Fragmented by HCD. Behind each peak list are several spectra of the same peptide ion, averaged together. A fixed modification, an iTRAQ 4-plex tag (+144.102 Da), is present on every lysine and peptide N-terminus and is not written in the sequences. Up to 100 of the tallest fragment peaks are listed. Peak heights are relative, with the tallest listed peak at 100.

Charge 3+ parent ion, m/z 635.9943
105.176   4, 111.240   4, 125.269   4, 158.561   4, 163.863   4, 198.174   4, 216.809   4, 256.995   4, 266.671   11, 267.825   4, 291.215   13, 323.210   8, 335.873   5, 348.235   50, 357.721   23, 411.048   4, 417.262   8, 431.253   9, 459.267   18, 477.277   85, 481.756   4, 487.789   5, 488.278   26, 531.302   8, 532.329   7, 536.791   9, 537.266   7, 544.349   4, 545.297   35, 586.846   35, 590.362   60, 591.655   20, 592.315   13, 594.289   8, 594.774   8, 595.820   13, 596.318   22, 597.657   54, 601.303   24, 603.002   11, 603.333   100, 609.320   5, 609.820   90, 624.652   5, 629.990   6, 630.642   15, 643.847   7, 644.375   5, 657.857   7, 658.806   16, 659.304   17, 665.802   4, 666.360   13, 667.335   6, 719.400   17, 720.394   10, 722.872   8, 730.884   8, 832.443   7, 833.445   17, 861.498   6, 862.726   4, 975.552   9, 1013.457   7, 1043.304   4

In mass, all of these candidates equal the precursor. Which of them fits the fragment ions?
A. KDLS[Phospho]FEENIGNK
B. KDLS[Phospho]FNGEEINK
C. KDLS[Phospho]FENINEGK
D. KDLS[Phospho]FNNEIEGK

Candidate D. A count of matched b and y ions gives 5 for A, 6 for B, 6 for C and 12 for D.

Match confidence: 99%
Matched peaks: 266.671 -> b2²⁺; 291.215 -> y1; 323.210 -> b3²⁺; 348.235 -> y2; 357.721 -> b4-H3PO4²⁺; 431.253 -> b5-H3PO4²⁺; 459.267 -> y3-H2O; 477.277 -> y3; 488.278 -> b6-H3PO4²⁺; 532.329 -> b2; 537.266 -> b6²⁺; 545.297 -> b7-H3PO4²⁺; 590.362 -> y4; 594.289 -> b7²⁺; 603.333 -> precursor-H3PO4³⁺; 609.820 -> b8-H3PO4²⁺; 629.990 -> precursor-H2O³⁺; 658.806 -> b8²⁺; 659.304 -> b8²⁺ iso1; 666.360 -> b9-H3PO4²⁺; 719.400 -> y5; 720.394 -> y5 iso1; 730.884 -> b10-H3PO4²⁺; 833.445 -> y6; 861.498 -> b5-H3PO4; 975.552 -> b6-H3PO4